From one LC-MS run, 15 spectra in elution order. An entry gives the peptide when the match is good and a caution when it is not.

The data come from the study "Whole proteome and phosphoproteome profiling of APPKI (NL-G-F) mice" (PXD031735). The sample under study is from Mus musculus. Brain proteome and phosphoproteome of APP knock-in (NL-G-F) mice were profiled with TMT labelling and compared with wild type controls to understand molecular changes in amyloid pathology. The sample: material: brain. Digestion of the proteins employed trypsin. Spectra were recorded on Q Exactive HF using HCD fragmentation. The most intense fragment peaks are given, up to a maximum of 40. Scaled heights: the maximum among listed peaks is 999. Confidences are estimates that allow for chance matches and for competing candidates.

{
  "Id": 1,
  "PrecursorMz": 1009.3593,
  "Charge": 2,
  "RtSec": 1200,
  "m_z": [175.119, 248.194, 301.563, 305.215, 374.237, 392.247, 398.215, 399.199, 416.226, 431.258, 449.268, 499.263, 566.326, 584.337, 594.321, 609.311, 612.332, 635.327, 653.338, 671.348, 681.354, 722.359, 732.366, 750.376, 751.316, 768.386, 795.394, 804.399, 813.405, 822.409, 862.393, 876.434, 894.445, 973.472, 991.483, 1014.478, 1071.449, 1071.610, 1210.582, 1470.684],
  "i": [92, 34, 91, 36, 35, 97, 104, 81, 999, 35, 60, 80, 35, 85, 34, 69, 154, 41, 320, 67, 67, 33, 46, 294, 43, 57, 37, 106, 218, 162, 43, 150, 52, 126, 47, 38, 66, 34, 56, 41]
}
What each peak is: [(175.119, "y1"), (416.226, "y4"), (751.316, "y7"), (392.247, "b1"), (449.268, "b2"), (612.332, "b3"), (398.215, "y4-H2O"), (399.199, "y4-NH3"), (499.263, "y5-H3PO4"), (653.338, "y7-H3PO4"), (431.258, "b2-H2O"), (594.321, "b3-H2O"), (681.354, "b4-H3PO4"), (584.337, "a3"), (305.215, "intact tag")]
Putative peptide: (tmtpro)-SGYS(ph)S(ph)PGS(ph)PGT(ph)PGSR
Probability: 70%

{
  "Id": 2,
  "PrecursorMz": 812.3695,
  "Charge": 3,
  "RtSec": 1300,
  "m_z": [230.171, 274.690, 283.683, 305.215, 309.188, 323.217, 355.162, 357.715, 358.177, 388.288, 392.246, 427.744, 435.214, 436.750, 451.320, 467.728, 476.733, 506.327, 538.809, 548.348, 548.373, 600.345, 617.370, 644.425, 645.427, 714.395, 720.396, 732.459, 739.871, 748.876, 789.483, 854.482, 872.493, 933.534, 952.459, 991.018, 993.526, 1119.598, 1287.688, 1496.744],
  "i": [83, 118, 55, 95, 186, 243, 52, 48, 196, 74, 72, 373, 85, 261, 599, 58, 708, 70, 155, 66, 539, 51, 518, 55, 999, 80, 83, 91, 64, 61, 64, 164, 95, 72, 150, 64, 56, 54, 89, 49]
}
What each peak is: [(451.320, "y1"), (548.373, "y2"), (274.690, "y2^2+"), (392.246, "b1"), (548.348, "b2"), (305.215, "intact tag")]
Putative peptide: (tmtpro)-SREEEWDPEY(ph)T(ph)PK(tmtpro) at M+1
Probability: 25%

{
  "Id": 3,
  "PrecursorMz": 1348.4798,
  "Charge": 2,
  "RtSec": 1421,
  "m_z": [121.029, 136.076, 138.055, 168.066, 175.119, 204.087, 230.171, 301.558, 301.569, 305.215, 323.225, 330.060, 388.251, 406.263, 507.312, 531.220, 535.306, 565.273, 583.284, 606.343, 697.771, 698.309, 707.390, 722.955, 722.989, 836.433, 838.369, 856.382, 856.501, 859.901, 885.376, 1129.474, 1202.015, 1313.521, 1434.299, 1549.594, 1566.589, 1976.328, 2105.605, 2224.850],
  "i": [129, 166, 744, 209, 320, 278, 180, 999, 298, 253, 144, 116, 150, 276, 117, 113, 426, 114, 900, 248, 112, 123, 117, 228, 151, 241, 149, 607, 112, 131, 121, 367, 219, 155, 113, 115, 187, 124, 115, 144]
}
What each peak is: [(175.119, "y1"), (583.284, "y5"), (698.309, "y6"), (856.382, "y8"), (1129.474, "y11"), (406.263, "b1"), (535.306, "b2"), (606.343, "b3"), (707.390, "b4"), (836.433, "b5"), (565.273, "y5-H2O"), (838.369, "y8-H2O"), (1313.521, "y13-H3PO4"), (507.312, "a2"), (136.076, "Imm-Y"), (305.215, "intact tag")]
Putative peptide: (tmtpro)-TEATES(ph)S(ph)DS(ph)DTGDASDSSYAR
Probability: 95%
Mass error: +1.1 ppm

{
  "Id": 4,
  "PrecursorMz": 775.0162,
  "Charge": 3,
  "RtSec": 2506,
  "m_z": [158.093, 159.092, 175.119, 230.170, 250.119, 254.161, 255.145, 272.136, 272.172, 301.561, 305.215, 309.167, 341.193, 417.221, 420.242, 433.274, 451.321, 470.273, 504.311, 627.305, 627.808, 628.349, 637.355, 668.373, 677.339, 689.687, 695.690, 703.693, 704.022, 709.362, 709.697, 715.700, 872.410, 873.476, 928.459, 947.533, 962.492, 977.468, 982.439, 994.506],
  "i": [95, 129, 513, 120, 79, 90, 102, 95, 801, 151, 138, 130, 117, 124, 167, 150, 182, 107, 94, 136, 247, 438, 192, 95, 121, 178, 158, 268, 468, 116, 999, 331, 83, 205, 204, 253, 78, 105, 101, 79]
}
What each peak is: [(175.119, "y1"), (272.172, "y2"), (420.242, "b1"), (677.339, "b8^2+"), (158.093, "y1-NH3"), (254.161, "y2-H2O"), (255.145, "y2-NH3"), (341.193, "y3-H3PO4"), (627.305, "y11-H3PO4^2+"), (873.476, "b5-H3PO4"), (628.349, "b8-H3PO4^2+"), (159.092, "Imm-W"), (305.215, "intact tag"), (627.808, "y11-H3PO4^2+ iso1")]
Putative peptide: (tmtpro)-DRVES(ph)PREWGGTES(ph)PR at M+1
Probability: 85%

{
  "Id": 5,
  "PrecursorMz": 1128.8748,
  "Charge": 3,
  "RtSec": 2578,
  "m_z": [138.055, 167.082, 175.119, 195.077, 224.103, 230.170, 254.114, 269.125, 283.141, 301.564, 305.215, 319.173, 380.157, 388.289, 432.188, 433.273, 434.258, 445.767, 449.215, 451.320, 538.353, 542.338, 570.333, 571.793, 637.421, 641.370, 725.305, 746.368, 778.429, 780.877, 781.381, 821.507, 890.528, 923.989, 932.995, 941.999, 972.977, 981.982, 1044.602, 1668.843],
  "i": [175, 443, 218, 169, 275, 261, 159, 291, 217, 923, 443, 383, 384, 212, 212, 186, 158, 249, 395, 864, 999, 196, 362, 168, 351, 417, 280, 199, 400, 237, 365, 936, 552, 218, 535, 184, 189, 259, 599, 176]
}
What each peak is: [(451.320, "y1"), (538.353, "y2"), (637.421, "y3"), (821.507, "y5"), (571.793, "y8^2+"), (433.273, "b2"), (570.333, "b3"), (641.370, "b4"), (778.429, "b5"), (890.528, "y6-H3PO4"), (445.767, "y6-H3PO4^2+"), (1044.602, "y8-H3PO4"), (746.368, "b14-H3PO4^2+"), (542.338, "a3"), (283.141, "PGQ internal"), (305.215, "intact tag")]
Putative peptide: (tmtpro)-GAHAHSGPTSAGSS(ph)SVPSPGQPGS(ph)PSVSK(tmtpro) at M+1
Probability: 30%
Other contenders: (tmtpro)-GAHAHSGPTS(ph)AGSSSVPSPGQPGS(ph)PSVSK(tmtpro) at M+1 15%; (tmtpro)-GAHAHSGPTSAGS(ph)SSVPSPGQPGS(ph)PSVSK(tmtpro) at M+1 15%; (tmtpro)-GAHAHS(ph)GPTSAGSSSVPSPGQPGS(ph)PSVSK(tmtpro) at M+1 10%
The fragments leave the site open.

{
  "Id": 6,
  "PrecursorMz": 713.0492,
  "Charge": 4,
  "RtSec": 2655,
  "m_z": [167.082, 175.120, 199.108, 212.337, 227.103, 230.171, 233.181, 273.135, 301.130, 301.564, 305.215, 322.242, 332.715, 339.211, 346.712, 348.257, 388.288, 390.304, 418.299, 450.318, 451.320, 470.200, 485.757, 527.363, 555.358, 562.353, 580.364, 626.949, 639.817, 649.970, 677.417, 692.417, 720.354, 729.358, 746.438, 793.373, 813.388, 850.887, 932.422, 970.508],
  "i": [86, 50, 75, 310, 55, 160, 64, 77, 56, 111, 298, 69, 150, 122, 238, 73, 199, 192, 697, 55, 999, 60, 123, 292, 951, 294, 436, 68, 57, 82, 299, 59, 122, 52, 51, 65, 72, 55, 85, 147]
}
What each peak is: [(451.320, "y1"), (580.364, "y2"), (677.417, "y3"), (339.211, "y3^2+"), (418.299, "b1"), (555.358, "b2"), (692.417, "b3"), (346.712, "b3^2+"), (970.508, "b5"), (485.757, "b5^2+"), (562.353, "y2-H2O"), (746.438, "y4-H3PO4"), (720.354, "b9-H3PO4^2+"), (813.388, "b11-H3PO4^2+"), (390.304, "a1"), (527.363, "a2"), (199.108, "PE-CO internal"), (227.103, "PE internal"), (273.135, "HY-CO internal"), (301.130, "HY internal"), (305.215, "intact tag")]
Putative peptide: (tmtpro)-LHHYDERS(ph)DGES(ph)DS(ph)PEK(tmtpro)
Probability: 90%
Mass error: +1.3 ppm

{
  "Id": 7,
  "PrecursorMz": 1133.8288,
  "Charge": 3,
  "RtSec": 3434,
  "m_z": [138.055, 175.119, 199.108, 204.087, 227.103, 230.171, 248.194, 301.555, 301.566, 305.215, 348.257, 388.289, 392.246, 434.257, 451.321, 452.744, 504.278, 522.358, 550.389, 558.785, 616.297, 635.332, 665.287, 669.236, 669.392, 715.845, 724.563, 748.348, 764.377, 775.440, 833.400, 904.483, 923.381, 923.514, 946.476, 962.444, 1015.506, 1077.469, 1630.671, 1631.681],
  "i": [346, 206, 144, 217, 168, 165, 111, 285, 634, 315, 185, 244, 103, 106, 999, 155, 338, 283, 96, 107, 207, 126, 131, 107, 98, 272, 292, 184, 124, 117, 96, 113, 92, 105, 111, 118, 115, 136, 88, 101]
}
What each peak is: [(451.321, "y1"), (522.358, "y2"), (669.392, "y3"), (558.785, "y8^2+"), (392.246, "b1"), (635.332, "b3"), (764.377, "b4"), (923.514, "y7-CH4SO"), (833.400, "b5-H3PO4"), (946.476, "b6-H3PO4"), (305.215, "intact tag")]
Putative peptide: (tmtpro)-SENES(ph)LS(ph)PEESENVTGEESSGSM(ox)AK(tmtpro) at M+1
Probability: 15%
Other contenders: (tmtpro)-SENESLSPEESENVTGEESS(ph)GS(ph)M(ox)AK(tmtpro) at M+1 10%; (tmtpro)-SENESLS(ph)PEESENVTGEESSGS(ph)M(ox)AK(tmtpro) at M+1 10%; (tmtpro)-SENESLS(ph)PEESENVTGEESS(ph)GSM(ox)AK(tmtpro) at M+1 10%
The fragments leave the site open.

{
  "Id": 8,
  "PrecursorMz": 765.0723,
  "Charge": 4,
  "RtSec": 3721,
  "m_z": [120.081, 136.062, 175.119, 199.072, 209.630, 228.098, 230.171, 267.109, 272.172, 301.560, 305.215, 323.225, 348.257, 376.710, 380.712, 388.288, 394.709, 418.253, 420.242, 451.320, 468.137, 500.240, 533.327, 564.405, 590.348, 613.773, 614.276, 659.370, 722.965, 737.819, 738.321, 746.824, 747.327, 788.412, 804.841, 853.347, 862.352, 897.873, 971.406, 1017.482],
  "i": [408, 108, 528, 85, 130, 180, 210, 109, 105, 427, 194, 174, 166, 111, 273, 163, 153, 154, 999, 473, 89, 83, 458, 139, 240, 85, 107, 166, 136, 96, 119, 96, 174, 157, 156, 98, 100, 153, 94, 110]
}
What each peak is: [(175.119, "y1"), (418.253, "y3"), (209.630, "y3^2+"), (613.773, "y10^2+"), (746.824, "y12^2+"), (420.242, "b1"), (533.327, "b2"), (590.348, "b3"), (737.819, "y12-H2O^2+"), (853.347, "y14-NH3^2+"), (659.370, "b4-H3PO4"), (788.412, "b5-H3PO4"), (1017.482, "b7-H3PO4"), (267.109, "EH internal"), (120.081, "Imm-F"), (305.215, "intact tag"), (614.276, "y10^2+ iso1"), (738.321, "y12-H2O^2+ iso1"), (747.327, "y12^2+ iso1")]
Putative peptide: (tmtpro)-DIGS(ph)ENDFADDEHSTFEDNDSRR at M+2
Probability: 80%
Other contenders: (tmtpro)-DIGS(ph)ENDFADDEHSTFEDN(deam)DSRR at M+1 10%
Either deamidation, or the instrument picked a heavier isotope.

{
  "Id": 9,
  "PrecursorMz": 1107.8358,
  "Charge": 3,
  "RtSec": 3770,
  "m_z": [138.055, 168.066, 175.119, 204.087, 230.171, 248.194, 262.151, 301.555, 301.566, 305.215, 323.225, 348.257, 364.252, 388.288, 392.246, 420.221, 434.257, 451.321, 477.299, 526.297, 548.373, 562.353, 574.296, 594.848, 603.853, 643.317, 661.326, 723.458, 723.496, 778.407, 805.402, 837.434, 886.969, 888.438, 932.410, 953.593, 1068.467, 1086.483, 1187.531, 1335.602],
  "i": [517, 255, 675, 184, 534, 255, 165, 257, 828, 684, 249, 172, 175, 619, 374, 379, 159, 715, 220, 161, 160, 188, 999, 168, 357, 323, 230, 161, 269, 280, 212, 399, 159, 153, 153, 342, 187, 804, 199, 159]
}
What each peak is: [(175.119, "y1"), (574.296, "y5"), (392.246, "b1"), (953.593, "b3"), (477.299, "b3^2+"), (643.317, "y6-H3PO4"), (932.410, "y9-H3PO4"), (1086.483, "y11-H3PO4"), (1187.531, "y12-H3PO4"), (603.853, "b6-H3PO4^2+"), (364.252, "a1"), (305.215, "intact tag")]
Putative peptide: (tmtpro)-SK(tmtpro)EPSS(ph)PGTDDVFTPGSSDS(ph)PSSQR at M+1
Probability: 40%
Other contenders: (tmtpro)-SK(tmtpro)EPSS(ph)PGTDDVFTPGSS(ph)DSPSSQR at M+1 15%; (tmtpro)-SK(tmtpro)EPSS(ph)PGTDDVFTPGS(ph)SDSPSSQR at M+1 10%; (tmtpro)-SK(tmtpro)EPS(ph)SPGTDDVFTPGSSDS(ph)PSSQR at M+1 10%
The fragments leave the site open.

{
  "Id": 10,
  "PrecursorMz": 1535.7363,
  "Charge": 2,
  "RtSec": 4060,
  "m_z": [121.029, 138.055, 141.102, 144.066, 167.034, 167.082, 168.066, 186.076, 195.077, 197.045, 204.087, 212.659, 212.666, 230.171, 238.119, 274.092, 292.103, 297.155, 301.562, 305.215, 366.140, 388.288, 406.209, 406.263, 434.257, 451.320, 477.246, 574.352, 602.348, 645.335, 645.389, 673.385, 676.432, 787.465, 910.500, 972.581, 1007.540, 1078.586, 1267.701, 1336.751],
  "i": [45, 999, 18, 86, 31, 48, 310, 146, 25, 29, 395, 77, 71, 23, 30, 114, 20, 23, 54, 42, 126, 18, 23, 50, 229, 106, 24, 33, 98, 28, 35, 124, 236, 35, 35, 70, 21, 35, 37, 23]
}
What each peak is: [(451.320, "y1"), (676.432, "y3"), (972.581, "y6"), (434.257, "b1"), (602.348, "b3"), (673.385, "b4"), (787.465, "y4-NH3"), (1336.751, "y10-H3PO4"), (910.500, "b7-H3PO4"), (1007.540, "b8-H3PO4"), (1078.586, "b9-H3PO4"), (406.263, "a1"), (574.352, "a3"), (645.389, "a4"), (297.155, "PAQ internal"), (305.215, "intact tag")]
Putative peptide: (tmtpro)-EPAAPAS(ph)PAPS(ph)PVPSPT(ph)PAQPQK(tmtpro)
Probability: 50%
Other contenders: (tmtpro)-EPAAPAS(ph)PAPS(ph)PVPS(ph)PTPAQPQK(tmtpro) 25%; (tmtpro)-EPAAPAS(ph)PAPSPVPS(ph)PT(ph)PAQPQK(tmtpro) 5%
The fragments leave the site open.

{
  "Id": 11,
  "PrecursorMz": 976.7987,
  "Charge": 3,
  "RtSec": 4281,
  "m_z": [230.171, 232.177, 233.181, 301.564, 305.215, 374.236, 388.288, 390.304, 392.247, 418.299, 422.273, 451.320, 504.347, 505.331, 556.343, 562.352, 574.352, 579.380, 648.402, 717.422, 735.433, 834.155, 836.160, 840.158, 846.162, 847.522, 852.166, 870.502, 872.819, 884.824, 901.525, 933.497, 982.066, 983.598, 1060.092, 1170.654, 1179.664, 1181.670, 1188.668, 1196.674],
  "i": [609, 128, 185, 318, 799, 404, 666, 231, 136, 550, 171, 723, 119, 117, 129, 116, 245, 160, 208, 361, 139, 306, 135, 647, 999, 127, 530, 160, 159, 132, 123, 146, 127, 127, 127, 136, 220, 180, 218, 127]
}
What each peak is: [(451.320, "y1"), (579.380, "y2"), (418.299, "b1"), (505.331, "b2"), (562.352, "y2-NH3"), (648.402, "y3-H3PO4"), (735.433, "y4-H3PO4"), (574.352, "b3-H3PO4"), (422.273, "b5-H3PO4^2+"), (390.304, "a1"), (305.215, "intact tag")]
Putative peptide: (tmtpro)-LSS(ph)LRASTS(ph)K(tmtpro)S(ph)ESS(ph)QK(tmtpro)
Probability: 20%
Other contenders: (tmtpro)-LSS(ph)LRAST(ph)S(ph)K(tmtpro)SESS(ph)QK(tmtpro) 15%; (tmtpro)-LSS(ph)LRAST(ph)SK(tmtpro)S(ph)ESS(ph)QK(tmtpro) 15%; (tmtpro)-LSS(ph)LRAS(ph)TS(ph)K(tmtpro)SESS(ph)QK(tmtpro) 10%
The fragments leave the site open.

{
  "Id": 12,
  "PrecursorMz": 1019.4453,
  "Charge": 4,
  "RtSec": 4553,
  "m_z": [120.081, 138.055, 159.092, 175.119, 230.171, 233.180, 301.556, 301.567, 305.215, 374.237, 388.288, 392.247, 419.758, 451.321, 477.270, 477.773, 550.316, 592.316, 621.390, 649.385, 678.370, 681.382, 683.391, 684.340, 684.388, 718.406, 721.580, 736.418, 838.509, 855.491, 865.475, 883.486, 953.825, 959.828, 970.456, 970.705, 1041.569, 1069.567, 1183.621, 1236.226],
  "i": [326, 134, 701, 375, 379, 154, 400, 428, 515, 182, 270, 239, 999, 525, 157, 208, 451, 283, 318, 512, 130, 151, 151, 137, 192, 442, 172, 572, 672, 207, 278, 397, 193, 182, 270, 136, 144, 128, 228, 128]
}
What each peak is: [(175.119, "y1"), (838.509, "y5"), (419.758, "y5^2+"), (477.270, "y6^2+"), (1183.621, "y8"), (592.316, "y8^2+"), (392.247, "b1"), (550.316, "b3"), (649.385, "b4"), (736.418, "b5"), (883.486, "b6"), (1069.567, "b7"), (684.340, "y10-H3PO4^2+"), (718.406, "b5-H2O"), (865.475, "b6-H2O"), (621.390, "a4"), (855.491, "a6"), (1041.569, "a7"), (120.081, "Imm-F"), (159.092, "Imm-W"), (305.215, "intact tag"), (477.773, "y6^2+ iso1")]
Putative peptide: (tmtpro)-STGVSFWTQDS(ph)DENEQERQS(ph)DTEDGSSK(tmtpro)R at M+1
Probability: 45%
Other contenders: (tmtpro)-STGVSFWT(ph)QDSDENEQERQS(ph)DTEDGSSK(tmtpro)R at M+1 25%; (tmtpro)-STGVSFWT(ph)QDS(ph)DENEQERQSDTEDGSSK(tmtpro)R at M+1 15%
The fragments leave the site open.

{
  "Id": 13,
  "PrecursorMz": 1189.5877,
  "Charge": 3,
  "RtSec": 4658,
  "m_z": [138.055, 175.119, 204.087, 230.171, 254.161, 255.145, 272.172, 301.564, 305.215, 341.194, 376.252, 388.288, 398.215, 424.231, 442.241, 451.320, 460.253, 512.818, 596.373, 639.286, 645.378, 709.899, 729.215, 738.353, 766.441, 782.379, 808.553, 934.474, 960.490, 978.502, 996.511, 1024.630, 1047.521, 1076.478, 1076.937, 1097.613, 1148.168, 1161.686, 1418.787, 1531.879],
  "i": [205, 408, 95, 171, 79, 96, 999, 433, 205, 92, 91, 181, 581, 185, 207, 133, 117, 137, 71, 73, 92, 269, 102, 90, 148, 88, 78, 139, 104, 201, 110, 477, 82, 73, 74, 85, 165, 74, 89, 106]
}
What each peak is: [(175.119, "y1"), (272.172, "y2"), (376.252, "b1"), (808.553, "b2"), (1024.630, "b4"), (512.818, "b4^2+"), (1161.686, "b5"), (645.378, "b7^2+"), (1418.787, "b8"), (709.899, "b8^2+"), (1531.879, "b9"), (766.441, "b9^2+"), (254.161, "y2-H2O"), (255.145, "y2-NH3"), (341.194, "y3-H3PO4"), (442.241, "y4-H3PO4"), (1076.478, "y10-H3PO4"), (1148.168, "b13-H3PO4^2+"), (596.373, "YK(tmtpro) internal"), (305.215, "intact tag")]
Putative peptide: (tmtpro)-AK(tmtpro)TDHGAEIVYK(tmtpro)S(ph)PVVS(ph)GDTS(ph)PR
Probability: 85%
Other contenders: (tmtpro)-AK(tmtpro)TDHGAEIVY(ph)K(tmtpro)S(ph)PVVSGDTS(ph)PR 10%
The fragments leave the site open.
Mass error: -0.8 ppm

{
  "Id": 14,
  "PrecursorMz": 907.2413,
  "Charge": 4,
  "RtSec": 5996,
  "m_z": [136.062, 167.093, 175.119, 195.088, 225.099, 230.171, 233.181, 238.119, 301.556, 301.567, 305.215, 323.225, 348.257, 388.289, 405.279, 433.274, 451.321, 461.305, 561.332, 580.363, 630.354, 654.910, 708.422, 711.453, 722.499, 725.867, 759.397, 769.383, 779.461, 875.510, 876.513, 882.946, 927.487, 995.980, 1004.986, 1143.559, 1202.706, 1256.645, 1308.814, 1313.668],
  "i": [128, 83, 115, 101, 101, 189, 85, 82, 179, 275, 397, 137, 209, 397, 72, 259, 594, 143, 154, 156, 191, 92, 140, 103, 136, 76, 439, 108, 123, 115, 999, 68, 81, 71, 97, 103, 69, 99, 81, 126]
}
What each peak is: [(451.321, "y1"), (580.363, "y2"), (708.422, "y3"), (779.461, "y4"), (876.513, "y5"), (1308.814, "y6"), (654.910, "y6^2+"), (711.453, "y7^2+"), (433.274, "b1"), (561.332, "b2"), (630.354, "b3-H3PO4"), (759.397, "b4-H3PO4"), (927.487, "b6-H3PO4"), (1143.559, "b8-H3PO4"), (1256.645, "b9-H3PO4"), (1313.668, "b10-H3PO4"), (725.867, "b11-H3PO4^2+"), (769.383, "b12-H3PO4^2+"), (882.946, "b14-H3PO4^2+"), (405.279, "a1"), (167.093, "GH-CO internal"), (195.088, "GH internal"), (225.099, "HS internal"), (305.215, "intact tag")]
Putative peptide: (tmtpro)-QQS(ph)EPASELGHSLNENVLK(tmtpro)PAQEK(tmtpro)
Probability: 90%
Mass error: +10.8 ppm

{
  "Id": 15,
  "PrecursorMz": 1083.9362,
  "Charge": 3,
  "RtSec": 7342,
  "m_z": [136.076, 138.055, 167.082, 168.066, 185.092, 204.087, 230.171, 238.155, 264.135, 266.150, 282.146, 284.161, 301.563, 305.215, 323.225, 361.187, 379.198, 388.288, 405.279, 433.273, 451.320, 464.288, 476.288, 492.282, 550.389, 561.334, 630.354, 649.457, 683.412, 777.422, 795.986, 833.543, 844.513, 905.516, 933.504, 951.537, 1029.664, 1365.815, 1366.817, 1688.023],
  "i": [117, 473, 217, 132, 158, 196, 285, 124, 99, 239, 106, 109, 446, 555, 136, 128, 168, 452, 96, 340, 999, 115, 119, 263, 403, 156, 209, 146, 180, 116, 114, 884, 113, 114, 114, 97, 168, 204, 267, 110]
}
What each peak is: [(451.320, "y1"), (550.389, "y2"), (649.457, "y3"), (833.543, "y5"), (1029.664, "y7"), (433.273, "b1"), (561.334, "b2"), (630.354, "b3-H3PO4"), (777.422, "b4-H3PO4"), (933.504, "b6-H3PO4"), (1365.815, "b7-H3PO4"), (683.412, "b7-H3PO4^2+"), (405.279, "a1"), (167.082, "PS-H2O internal"), (185.092, "PS internal"), (264.135, "PPS-H2O internal"), (266.150, "VPS-H2O internal"), (282.146, "PPS internal"), (284.161, "VPS internal"), (379.198, "PPPS internal"), (492.282, "PPSPL internal"), (305.215, "intact tag"), (1366.817, "b7-H3PO4 iso1")]
Putative peptide: (tmtpro)-QQS(ph)FGVK(tmtpro)PPPSPLS(ph)PVPSVVK(tmtpro) at M+2
Probability: 55%
Other contenders: (tmtpro)-QQS(ph)FGVK(tmtpro)PPPS(ph)PLSPVPSVVK(tmtpro) at M+2 45%
The fragments leave the site open.